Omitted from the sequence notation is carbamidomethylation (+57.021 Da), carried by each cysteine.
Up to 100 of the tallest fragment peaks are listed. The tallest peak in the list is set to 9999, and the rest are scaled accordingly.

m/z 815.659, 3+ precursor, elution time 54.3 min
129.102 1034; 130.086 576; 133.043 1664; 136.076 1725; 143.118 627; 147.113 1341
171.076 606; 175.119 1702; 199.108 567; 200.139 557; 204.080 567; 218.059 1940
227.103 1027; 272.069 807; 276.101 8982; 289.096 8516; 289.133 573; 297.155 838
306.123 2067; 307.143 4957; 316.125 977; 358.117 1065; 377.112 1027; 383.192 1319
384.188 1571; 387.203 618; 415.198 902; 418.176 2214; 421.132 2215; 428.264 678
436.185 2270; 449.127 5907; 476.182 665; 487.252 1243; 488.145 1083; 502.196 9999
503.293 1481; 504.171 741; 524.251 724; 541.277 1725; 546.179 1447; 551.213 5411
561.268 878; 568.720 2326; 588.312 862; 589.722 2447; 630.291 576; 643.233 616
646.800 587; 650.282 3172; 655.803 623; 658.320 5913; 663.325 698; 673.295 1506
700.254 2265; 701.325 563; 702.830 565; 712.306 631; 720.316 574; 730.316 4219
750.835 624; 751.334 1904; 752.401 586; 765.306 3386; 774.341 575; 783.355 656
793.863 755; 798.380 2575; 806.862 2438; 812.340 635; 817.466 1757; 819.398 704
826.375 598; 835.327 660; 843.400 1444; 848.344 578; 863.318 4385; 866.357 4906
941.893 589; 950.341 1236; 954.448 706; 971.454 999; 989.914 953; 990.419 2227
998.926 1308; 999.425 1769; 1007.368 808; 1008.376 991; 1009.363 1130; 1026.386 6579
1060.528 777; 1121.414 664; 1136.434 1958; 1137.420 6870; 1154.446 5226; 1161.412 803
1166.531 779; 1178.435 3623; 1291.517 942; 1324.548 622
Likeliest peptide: CGACPPGYSGNGIQCTDVDECK [very high, 99%]
Molecular formula: C96H149N29O38S4 | Calculated monoisotopic mass: 2443.9501 Da | From protein: Thrombospondin-1 (THBS1, P07996) | Protein's organism: Homo sapiens | Measured neutral mass: 2443.955 Da | Order taken from the database: C1-G2
Fragment ions: 129.10 is y1-H2O; 130.09 is y1-NH3; 133.04 is a1; 136.08 is imm Y; 147.11 is y1; 218.06 is b2; 289.10 is b3; 289.13 is y2-H2O; 307.14 is y2; 316.13 is internal SGNG; 377.11 is internal CTD; 415.20 is internal PPGY; 418.18 is y3-H2O; 421.13 is a4; 436.19 is y3; 449.13 is b4; 476.18 is internal CTDV; 546.18 is b5; 551.21 is y4; 568.72 is y9-H2O²⁺; 643.23 is b6; 650.28 is y5; 700.25 is b7; 765.31 is y6; 835.33 is a8; 848.34 is y7-H2O; 863.32 is b8; 866.36 is y7; 950.34 is b9; 989.91 is y18-H2O²⁺; 990.42 is y18-H2O²⁺ iso1; 998.93 is y18²⁺; 999.43 is y18²⁺ iso1; 1007.37 is b10; 1008.38 is y8-H2O; 1009.36 is y8-NH3; 1026.39 is y8; 1121.41 is b11; 1136.43 is y9-H2O; 1137.42 is y9-NH3; 1154.45 is y9; 1161.41 is b12-NH3; 1178.44 is b12; 1291.52 is b13; 1324.55 is y11

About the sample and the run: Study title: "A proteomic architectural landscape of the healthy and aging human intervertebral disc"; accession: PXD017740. The sample was taken from Homo sapiens. Sample conditions: material: intervertebral disc; extract: 4M guanidine hydrochloride extract, tryptic peptides; fraction: high pH reversed-phase fraction 2. Proteolysis: trypsin. Spectra were acquired by HCD fragmentation; the instrument was Orbitrap Fusion Lumos.